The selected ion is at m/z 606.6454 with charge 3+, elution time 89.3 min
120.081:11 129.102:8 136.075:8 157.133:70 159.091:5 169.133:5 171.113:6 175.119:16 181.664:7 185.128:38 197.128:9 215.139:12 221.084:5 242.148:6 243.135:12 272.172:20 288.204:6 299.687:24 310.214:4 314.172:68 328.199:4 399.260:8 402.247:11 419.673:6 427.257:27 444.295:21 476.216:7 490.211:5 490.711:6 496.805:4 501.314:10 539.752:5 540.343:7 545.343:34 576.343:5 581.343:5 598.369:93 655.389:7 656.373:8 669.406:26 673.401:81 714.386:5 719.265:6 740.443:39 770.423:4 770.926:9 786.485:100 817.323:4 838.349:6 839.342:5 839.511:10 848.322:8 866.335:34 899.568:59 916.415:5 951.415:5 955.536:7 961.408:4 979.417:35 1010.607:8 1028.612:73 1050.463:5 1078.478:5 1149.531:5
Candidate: YTHSDDFLVAAPVLNR
Est. probability: 99%
Alternatives: none found
Formula: C82H124N22O25
Monoisotopic mass: 1816.9108 Da
Backbone bonds with an ion: 9 of 15
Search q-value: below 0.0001
Protein: Peptide synthetase MbtE (Peptide synthase) (mbtE, I6Y0L1)
Species: Mycobacterium tuberculosis
Precursor neutral mass: 1816.914 Da
Residues whose order the peaks leave open: Y1-D6, L14-N15
What each peak is: 598.369 = y5, 740.443 = y7, 979.417 = b8, 866.335 = b7, 669.406 = y6, 299.687 = y5++, 175.119 = y1, 402.247 = y3, 120.081 = F immonium, 839.511 = y8, 501.314 = y4, 848.322 = b7-H2O, 136.075 = Y immonium, 719.265 = b6, 242.148 = int. VAA, 1149.531 = b10, 539.752 = b9++, 490.211 = b8++, 581.343 = y5-NH3, 1078.478 = b9, 961.408 = b8-H2O, 310.214 = int. PVL
Another precursor seems to contribute: AIEILQTGVIR (2+), giving 185.128 = b2, 288.204 = y2, 314.172 = b3, 427.257 = b4, 444.295 = y4, 540.343 = b5, 545.343 = y5, 673.401 = y6, 786.485 = y7, 899.568 = y8, 1028.612 = y9

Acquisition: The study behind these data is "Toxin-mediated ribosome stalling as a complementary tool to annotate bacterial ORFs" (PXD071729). Taxonomy: Mycobacterium tuberculosis H37Rv. Proteolysis: trypsin. Acquisition instrument: Orbitrap Eclipse.